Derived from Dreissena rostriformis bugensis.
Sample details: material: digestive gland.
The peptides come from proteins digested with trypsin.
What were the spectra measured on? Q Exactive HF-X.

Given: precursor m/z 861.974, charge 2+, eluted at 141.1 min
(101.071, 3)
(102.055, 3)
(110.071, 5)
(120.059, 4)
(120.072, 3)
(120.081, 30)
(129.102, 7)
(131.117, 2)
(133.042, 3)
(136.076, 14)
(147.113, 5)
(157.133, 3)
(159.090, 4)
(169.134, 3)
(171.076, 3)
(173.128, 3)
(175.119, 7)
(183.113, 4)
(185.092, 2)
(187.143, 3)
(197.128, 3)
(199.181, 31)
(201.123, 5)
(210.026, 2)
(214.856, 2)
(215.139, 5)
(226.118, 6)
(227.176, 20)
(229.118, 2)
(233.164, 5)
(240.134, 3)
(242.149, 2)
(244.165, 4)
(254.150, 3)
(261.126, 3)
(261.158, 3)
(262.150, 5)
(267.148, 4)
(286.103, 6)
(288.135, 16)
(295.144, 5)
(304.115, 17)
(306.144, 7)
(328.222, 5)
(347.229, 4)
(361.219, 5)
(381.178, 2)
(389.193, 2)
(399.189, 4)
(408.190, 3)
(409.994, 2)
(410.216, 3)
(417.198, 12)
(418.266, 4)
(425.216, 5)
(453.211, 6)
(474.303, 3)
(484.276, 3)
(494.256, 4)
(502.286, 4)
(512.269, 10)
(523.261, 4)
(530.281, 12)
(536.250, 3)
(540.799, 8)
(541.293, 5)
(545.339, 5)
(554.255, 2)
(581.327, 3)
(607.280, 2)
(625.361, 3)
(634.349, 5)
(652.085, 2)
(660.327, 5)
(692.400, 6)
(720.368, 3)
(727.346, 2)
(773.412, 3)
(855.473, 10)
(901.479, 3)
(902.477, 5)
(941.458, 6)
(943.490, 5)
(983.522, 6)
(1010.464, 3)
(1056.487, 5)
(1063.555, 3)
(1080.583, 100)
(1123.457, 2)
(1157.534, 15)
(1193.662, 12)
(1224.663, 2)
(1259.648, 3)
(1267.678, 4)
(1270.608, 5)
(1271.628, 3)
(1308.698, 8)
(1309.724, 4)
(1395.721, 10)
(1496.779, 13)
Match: ILTSDLPQYFAIVSR
How sure: confident
Modified residues: none | Intensity explained: 61% | Source protein: Ankyrin (DPMN_032705, A0A9D4RI74) | Observed mass: 1721.933 Da
Ions assigned: 101.071: Q immonium | 120.081: F immonium | 136.076: Y immonium | 175.119: y1 | 187.143: int LT-28 | 197.128: int LT-18 | 199.181: a2 | 201.123: int DL-28 | 215.139: int LT | 226.118: int PQ | 227.176: b2 | 229.118: int DL | 262.150: y2 | 286.103: int TSD-18 | 304.115: int TSD | 328.222: b3 | 361.219: y3 | 417.198: int LTSD | 474.303: y4 | 502.286: a5 | 512.269: b5-18 | 530.281: b5 | 536.250: int PQYF | 540.799: y9(2+) | 545.339: y5 | 625.361: b6-18 | 692.400: y6 | 720.368: int PQYFAI | 855.473: y7 | 983.522: y8 | 1063.555: y9-17 | 1080.583: y9 | 1193.662: y10 | 1308.698: y11 | 1395.721: y12 | 1496.779: y13